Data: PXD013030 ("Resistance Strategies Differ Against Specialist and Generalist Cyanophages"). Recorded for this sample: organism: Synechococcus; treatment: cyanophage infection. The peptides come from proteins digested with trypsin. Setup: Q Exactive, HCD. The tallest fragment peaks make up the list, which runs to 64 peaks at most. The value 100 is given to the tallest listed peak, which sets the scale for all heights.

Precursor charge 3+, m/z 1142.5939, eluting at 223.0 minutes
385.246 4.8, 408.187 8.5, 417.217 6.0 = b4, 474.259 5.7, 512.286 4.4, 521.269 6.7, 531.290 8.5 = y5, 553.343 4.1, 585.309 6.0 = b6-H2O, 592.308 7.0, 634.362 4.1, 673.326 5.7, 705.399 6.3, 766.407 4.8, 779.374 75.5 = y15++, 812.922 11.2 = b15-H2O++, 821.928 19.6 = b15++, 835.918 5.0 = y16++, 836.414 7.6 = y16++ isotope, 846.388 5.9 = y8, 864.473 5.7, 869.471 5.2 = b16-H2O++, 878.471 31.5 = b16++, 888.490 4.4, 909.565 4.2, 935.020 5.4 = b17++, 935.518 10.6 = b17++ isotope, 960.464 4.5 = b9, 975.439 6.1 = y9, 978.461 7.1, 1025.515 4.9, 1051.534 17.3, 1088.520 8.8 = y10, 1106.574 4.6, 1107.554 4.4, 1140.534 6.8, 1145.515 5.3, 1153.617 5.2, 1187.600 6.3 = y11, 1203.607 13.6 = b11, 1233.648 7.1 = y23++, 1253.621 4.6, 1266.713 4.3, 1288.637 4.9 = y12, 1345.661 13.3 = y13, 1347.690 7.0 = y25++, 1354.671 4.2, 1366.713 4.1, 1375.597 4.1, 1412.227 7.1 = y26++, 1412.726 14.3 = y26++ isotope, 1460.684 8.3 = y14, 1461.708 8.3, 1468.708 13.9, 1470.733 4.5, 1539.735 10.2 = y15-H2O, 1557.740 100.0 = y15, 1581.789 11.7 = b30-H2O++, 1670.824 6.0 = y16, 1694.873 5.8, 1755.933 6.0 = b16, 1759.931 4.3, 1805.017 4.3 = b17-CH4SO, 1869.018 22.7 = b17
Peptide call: VGLM(ox)SVEDISRPLTQLLPN(deam)GTVLEAEDTSPAR
Est. probability: 98%
Modified residues: oxidation on M4 and deamidation on N19
Formula: C146H245N39O53S
Calculated mass: 3424.7396 Da
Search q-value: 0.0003
Measured neutral mass: 3424.760 Da
Order not fixed by the main ion series: V1-M4, S5-V6, D8-I9, S10-R11, P12-Q15, A25-D27, T28-R32